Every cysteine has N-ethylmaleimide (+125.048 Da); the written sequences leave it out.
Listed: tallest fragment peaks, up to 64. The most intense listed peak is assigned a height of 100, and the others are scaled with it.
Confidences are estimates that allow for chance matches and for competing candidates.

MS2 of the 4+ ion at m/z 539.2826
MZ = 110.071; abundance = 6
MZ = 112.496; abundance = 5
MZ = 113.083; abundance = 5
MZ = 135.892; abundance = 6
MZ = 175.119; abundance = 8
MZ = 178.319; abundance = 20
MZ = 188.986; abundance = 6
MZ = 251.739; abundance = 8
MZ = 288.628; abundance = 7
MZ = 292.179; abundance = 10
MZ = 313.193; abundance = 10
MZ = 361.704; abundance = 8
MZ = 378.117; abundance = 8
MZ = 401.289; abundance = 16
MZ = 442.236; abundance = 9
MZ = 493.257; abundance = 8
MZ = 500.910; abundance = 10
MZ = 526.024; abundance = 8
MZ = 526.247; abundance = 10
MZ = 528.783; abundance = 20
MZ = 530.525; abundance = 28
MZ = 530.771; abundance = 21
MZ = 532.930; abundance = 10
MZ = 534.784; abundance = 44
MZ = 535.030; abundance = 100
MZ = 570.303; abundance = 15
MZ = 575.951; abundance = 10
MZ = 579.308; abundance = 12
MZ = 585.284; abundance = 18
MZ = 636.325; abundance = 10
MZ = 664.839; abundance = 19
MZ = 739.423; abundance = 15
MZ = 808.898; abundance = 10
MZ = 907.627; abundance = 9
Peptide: NRRPLSSSSATNGSNSHLIR (prob. 0.99)
Modifications: none | Calculated monoisotopic mass: 2153.1050 Da | Mass error: -1.7 ppm | Share of listed intensity explained: 65% | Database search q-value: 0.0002 | Source protein: BY PROTMAP: gi|472580707|gb|EMS18485.1| Pol II transcription elongation factor [Rhodosporidium toruloides NP11] gi|647402933|emb|CDR49121.1| RHTO0S23e01068g1_1 [Rhodosporidium toruloides] (FGENESH: predicted gene_1.53, A0A0K3C6C1) | Location: 606-625 | Precursor neutral mass: 2153.101 Da
Annotated peaks:
MZ = 110.071; abundance = 6; ion = imm(H)
MZ = 112.496; abundance = 5; ion = n/a
MZ = 113.083; abundance = 5; ion = n/a
MZ = 135.892; abundance = 6; ion = n/a
MZ = 175.119; abundance = 8; ion = y1+
MZ = 178.319; abundance = 20; ion = n/a
MZ = 188.986; abundance = 6; ion = n/a
MZ = 251.739; abundance = 8; ion = n/a
MZ = 288.628; abundance = 7; ion = n/a
MZ = 292.179; abundance = 10; ion = n/a
MZ = 313.193; abundance = 10; ion = y5++
MZ = 361.704; abundance = 8; ion = y6-NH3++
MZ = 378.117; abundance = 8; ion = n/a
MZ = 401.289; abundance = 16; ion = y3+
MZ = 442.236; abundance = 9; ion = y8++
MZ = 493.257; abundance = 8; ion = b9++
MZ = 500.910; abundance = 10; ion = n/a
MZ = 526.024; abundance = 8; ion = n/a
MZ = 526.247; abundance = 10; ion = n/a
MZ = 528.783; abundance = 20; ion = b10++
MZ = 530.525; abundance = 28; ion = n/a
MZ = 530.771; abundance = 21; ion = n/a
MZ = 532.930; abundance = 10; ion = n/a
MZ = 534.784; abundance = 44; ion = precursor-H2O++++
MZ = 535.030; abundance = 100; ion = precursor-NH3++++
MZ = 570.303; abundance = 15; ion = b11-H2O++
MZ = 575.951; abundance = 10; ion = n/a
MZ = 579.308; abundance = 12; ion = b11++
MZ = 585.284; abundance = 18; ion = b17+++
MZ = 636.325; abundance = 10; ion = b12++
MZ = 664.839; abundance = 19; ion = b13++
MZ = 739.423; abundance = 15; ion = y6+
MZ = 808.898; abundance = 10; ion = b16++
MZ = 907.627; abundance = 9; ion = n/a

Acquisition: Organisms in this study: Yarrowia lipolytica and Rhodotorula toruloides. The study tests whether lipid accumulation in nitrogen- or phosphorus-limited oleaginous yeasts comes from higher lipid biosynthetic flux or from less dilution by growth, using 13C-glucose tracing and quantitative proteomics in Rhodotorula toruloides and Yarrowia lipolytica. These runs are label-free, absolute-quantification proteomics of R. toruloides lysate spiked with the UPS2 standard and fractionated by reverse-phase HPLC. Conditions of this sample: strain: IFO0880; material: cells; method: label-free data-dependent acquisition, Orbitrap Fusion Lumos. Cleavage enzyme: trypsin. The fragmentation method was HCD.